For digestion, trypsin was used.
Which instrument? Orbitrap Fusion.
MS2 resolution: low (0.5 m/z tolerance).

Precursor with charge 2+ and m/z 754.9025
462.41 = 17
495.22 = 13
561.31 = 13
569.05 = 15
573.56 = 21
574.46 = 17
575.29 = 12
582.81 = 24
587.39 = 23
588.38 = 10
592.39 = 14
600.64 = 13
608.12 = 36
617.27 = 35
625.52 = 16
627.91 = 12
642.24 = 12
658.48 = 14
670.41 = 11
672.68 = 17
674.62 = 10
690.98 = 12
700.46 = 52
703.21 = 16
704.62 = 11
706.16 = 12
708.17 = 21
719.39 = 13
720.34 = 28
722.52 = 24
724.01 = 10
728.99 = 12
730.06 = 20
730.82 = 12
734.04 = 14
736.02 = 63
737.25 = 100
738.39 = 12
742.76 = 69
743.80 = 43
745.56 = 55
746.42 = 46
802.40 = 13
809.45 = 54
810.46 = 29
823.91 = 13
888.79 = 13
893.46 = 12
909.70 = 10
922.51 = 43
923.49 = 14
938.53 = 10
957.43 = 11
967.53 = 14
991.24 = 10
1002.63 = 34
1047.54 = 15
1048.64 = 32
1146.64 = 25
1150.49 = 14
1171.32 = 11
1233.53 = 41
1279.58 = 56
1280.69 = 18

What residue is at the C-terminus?
Lysine (K)

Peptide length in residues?
Number of residues: 13.

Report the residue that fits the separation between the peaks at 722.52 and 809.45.
The spacing of 86.93 matches serine (S), whose residue mass is 87.03.

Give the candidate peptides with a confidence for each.
TKEDLISFINSNK
Confidence in the match: 0.99

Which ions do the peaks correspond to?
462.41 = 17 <?>
495.22 = 13 <?>
561.31 = 13 <?>
569.05 = 15 <?>
573.56 = 21 <?>
574.46 = 17 <?>
575.29 = 12 <?>
582.81 = 24 <?>
587.39 = 23 <b5>
588.38 = 10 <b5 isotope>
592.39 = 14 <?>
600.64 = 13 <?>
608.12 = 36 <?>
617.27 = 35 <?>
625.52 = 16 <?>
627.91 = 12 <?>
642.24 = 12 <?>
658.48 = 14 <?>
670.41 = 11 <?>
672.68 = 17 <?>
674.62 = 10 <?>
690.98 = 12 <?>
700.46 = 52 <b6>
703.21 = 16 <?>
704.62 = 11 <y12 2+>
706.16 = 12 <?>
708.17 = 21 <?>
719.39 = 13 <?>
720.34 = 28 <?>
722.52 = 24 <y6>
724.01 = 10 <?>
728.99 = 12 <?>
730.06 = 20 <?>
730.82 = 12 <?>
734.04 = 14 <?>
736.02 = 63 <?>
737.25 = 100 <?>
738.39 = 12 <?>
742.76 = 69 <?>
743.80 = 43 <?>
745.56 = 55 <?>
746.42 = 46 <?>
802.40 = 13 <?>
809.45 = 54 <y7>
810.46 = 29 <y7 isotope>
823.91 = 13 <?>
888.79 = 13 <?>
893.46 = 12 <?>
909.70 = 10 <?>
922.51 = 43 <y8>
923.49 = 14 <y8 isotope>
938.53 = 10 <?>
957.43 = 11 <?>
967.53 = 14 <?>
991.24 = 10 <?>
1002.63 = 34 <?>
1047.54 = 15 <b9>
1048.64 = 32 <?>
1146.64 = 25 <?>
1150.49 = 14 <?>
1171.32 = 11 <?>
1233.53 = 41 <?>
1279.58 = 56 <y11>
1280.69 = 18 <y11 isotope>

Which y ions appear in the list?
y6, y7, y8, y11 and y12.